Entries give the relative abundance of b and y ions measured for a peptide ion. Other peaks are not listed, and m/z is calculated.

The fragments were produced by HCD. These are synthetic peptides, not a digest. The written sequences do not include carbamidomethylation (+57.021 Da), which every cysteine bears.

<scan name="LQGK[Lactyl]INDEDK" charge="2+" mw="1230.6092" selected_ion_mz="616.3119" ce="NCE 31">
<masses>990.474 242.150 733.336 620.252 147.113 262.140 391.182 299.171 933.452 506.209 559.770 367.172 1118.532 841.441 499.287 1085.511 543.259 467.230 970.484</masses>
<heights>100 45 45 44 35 28 18 15 11 9 7 5 5 4 3 2 2 2 1</heights>
<assignment>"y8" "b2" "y6" "y5" "y1" "y2" "y3" "b3" "y7" "y4" "y9^2" "y6^2" "y9" "b7" "b4" "b9" "b9^2" "y7^2" "b8"</assignment>
</scan>

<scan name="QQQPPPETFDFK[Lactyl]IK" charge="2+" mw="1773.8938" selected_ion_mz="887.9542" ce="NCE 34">
<masses>1390.725 257.124 1293.672 647.340 1196.620 385.183 607.381 147.113 695.866 460.313 970.524 260.197 598.814 869.477 722.408 1099.567</masses>
<heights>100 66 60 55 46 32 27 27 26 16 15 13 12 10 8 6</heights>
<assignment>"y11" "b2" "y10" "y10^2" "y9" "b3" "y4" "y1" "y11^2" "y3" "y7" "y2" "y9^2" "y6" "y5" "y8"</assignment>
</scan>

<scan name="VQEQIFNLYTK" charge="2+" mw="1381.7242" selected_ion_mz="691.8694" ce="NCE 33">
<masses>638.351 485.235 598.320 228.134 357.177 147.113</masses>
<heights>100 27 15 13 12 11</heights>
<assignment>"y5" "b4" "b5" "b2" "b3" "y1"</assignment>
</scan>

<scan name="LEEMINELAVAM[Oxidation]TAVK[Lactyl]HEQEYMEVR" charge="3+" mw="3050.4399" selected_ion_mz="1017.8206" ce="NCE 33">
<masses>243.134 372.177 1220.536 175.119 1420.653 1519.721 1040.495 274.187 1083.478 616.301 503.217 826.376 954.435</masses>
<heights>100 78 69 53 34 34 27 25 20 18 18 16 15</heights>
<assignment>"b2" "b3" "y9" "y1" "y10" "y11" "y17^2" "y2" "y8" "b5" "b4" "y6" "y7"</assignment>
</scan>

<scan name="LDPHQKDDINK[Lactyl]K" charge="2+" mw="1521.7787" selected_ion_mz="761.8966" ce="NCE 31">
<masses>347.229 147.113 689.383 1176.564 1062.521 591.289 1376.680 229.118 834.410 326.171 588.786 804.410 1294.675</masses>
<heights>100 74 50 48 16 15 14 8 5 3 1 1 1</heights>
<assignment>"y2" "y1" "y5" "b10" "b9" "b5" "b11" "b2" "b7" "b3" "b10^2" "y6" "y10"</assignment>
</scan>

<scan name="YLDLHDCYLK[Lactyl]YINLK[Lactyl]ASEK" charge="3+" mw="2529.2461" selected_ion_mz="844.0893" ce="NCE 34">
<masses>147.113 1137.615 861.468 747.425 974.552 634.341 434.225 1049.022 392.182</masses>
<heights>100 70 66 62 62 59 28 25 25</heights>
<assignment>"y1" "y9" "y7" "y6" "y8" "y5" "y4" "b15^2" "b3"</assignment>
</scan>

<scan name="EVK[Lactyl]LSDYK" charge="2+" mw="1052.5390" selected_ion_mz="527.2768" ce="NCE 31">
<masses>310.176 625.319 512.235 825.435 147.113 413.221 425.203 229.118 429.234 924.504 462.755 542.318 313.163</masses>
<heights>100 92 79 55 41 19 13 11 11 3 3 2 1</heights>
<assignment>"y2" "y5" "y4" "y6" "y1" "y6^2" "y3" "b2" "b3" "y7" "y7^2" "b4" "y5^2"</assignment>
</scan>